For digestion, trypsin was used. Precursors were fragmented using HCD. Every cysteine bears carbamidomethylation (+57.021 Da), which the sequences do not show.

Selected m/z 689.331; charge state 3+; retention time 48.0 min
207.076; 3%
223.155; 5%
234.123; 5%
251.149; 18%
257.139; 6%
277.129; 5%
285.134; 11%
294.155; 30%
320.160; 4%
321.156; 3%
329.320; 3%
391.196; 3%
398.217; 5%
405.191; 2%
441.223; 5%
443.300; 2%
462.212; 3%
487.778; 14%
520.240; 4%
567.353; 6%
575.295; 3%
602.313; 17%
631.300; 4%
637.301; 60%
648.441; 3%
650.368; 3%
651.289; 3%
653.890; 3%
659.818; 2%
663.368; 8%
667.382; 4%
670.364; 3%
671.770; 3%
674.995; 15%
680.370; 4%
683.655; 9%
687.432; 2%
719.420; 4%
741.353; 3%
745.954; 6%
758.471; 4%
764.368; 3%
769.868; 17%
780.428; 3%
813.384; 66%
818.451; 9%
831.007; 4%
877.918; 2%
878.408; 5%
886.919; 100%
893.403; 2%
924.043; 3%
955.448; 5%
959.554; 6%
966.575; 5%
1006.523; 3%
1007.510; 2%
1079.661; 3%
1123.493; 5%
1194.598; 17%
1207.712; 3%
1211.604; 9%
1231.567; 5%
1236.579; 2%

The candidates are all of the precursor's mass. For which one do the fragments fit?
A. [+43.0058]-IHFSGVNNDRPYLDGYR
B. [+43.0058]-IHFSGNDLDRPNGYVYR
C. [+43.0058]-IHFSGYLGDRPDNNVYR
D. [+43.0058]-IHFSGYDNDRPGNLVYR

D - [+43.0058]-IHFSGYDNDRPGNLVYR. Matched fragment ions of the b and y series: 7 for A, 7 for B, 8 for C and 10 for D.

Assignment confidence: 0.99
Fragment matches: [(257.139, "internal-HF-CO"), (285.134, "internal-HF"), (294.155, "b2"), (321.156, "y2-NH3"), (441.223, "b3"), (487.778, "y8^2"), (602.313, "y10^2"), (637.301, "y16^3"), (683.655, "p-NH3^3"), (741.353, "y12^2"), (769.868, "y13^2"), (813.384, "y14^2"), (818.451, "y7"), (877.918, "y15-H2O^2"), (878.408, "y15-NH3^2"), (886.919, "y15^2"), (955.448, "y16^2")]